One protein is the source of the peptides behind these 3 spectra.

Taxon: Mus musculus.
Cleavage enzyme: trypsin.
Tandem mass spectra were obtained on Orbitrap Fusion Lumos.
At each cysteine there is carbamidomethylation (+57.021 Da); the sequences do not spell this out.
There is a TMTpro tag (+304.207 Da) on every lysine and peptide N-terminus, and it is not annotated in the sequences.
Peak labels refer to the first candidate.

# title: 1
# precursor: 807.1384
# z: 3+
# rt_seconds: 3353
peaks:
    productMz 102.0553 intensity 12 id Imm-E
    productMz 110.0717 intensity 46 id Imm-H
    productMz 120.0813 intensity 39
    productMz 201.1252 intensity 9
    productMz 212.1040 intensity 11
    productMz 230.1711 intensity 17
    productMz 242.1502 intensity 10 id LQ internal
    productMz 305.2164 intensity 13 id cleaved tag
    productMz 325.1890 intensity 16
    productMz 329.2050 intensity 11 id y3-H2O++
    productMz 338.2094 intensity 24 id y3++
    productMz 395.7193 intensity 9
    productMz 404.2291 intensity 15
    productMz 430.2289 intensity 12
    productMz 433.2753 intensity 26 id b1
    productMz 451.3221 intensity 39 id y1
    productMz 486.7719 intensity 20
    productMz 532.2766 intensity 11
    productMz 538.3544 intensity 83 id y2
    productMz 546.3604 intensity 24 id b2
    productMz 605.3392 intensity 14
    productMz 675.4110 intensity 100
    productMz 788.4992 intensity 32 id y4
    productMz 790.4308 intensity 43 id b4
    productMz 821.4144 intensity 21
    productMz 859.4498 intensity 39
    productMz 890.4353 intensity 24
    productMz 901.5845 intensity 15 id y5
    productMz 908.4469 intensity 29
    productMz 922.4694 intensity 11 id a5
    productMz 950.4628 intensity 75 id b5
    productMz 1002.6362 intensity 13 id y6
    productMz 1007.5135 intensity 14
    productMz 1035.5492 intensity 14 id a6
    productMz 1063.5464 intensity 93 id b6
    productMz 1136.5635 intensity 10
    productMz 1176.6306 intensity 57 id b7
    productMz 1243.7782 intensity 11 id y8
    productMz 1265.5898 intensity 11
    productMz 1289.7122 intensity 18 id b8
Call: QLEDCLILQTLLHSK (very high, 99%)

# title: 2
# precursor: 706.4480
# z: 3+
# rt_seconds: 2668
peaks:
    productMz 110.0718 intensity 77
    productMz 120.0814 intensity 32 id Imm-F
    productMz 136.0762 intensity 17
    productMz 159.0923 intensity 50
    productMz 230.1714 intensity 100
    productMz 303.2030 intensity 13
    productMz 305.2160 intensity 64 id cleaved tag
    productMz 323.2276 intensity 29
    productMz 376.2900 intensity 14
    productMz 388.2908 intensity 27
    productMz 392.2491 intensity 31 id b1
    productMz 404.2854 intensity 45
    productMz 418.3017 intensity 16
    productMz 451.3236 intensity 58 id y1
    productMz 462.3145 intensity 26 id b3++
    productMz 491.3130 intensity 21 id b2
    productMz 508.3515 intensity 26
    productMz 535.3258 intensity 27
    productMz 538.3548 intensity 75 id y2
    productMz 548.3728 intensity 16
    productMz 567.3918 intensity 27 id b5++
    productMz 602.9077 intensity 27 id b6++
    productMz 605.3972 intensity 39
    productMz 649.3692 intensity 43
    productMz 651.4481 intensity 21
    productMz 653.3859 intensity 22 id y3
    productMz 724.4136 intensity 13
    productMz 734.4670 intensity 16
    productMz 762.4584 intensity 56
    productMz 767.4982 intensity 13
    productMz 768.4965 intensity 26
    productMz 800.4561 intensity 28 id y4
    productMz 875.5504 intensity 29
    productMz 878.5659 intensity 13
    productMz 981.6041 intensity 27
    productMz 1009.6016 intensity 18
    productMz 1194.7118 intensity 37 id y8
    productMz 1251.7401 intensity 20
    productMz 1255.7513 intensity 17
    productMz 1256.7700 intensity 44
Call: SVKPLALFDSK (very high, 99%)

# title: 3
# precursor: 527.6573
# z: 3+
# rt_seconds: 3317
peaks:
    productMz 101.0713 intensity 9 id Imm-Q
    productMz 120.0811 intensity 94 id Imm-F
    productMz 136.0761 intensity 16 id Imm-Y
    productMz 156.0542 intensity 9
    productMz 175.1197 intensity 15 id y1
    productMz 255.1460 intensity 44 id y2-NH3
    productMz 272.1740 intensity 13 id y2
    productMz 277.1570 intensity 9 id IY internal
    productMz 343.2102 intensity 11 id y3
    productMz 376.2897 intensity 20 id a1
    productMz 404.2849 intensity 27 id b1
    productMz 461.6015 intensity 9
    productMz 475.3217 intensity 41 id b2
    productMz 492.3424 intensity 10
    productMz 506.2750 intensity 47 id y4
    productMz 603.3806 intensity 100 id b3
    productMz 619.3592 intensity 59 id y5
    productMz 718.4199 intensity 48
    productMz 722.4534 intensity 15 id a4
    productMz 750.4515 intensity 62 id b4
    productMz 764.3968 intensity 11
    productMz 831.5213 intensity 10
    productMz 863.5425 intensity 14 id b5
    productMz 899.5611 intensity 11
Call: VAQFLVIYAPR (very high, 99%)

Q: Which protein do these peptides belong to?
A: Rab3 GTPase-activating protein non-catalytic subunit (Rab3gap2, Q8BMG7).

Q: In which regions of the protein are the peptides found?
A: VAQFLVIYAPR (459-469), QLEDCLILQTLLHSK (890-904), SVKPLALFDSK (1153-1163).

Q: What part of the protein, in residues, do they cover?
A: 3% coverage, from 37 of 1366 residues.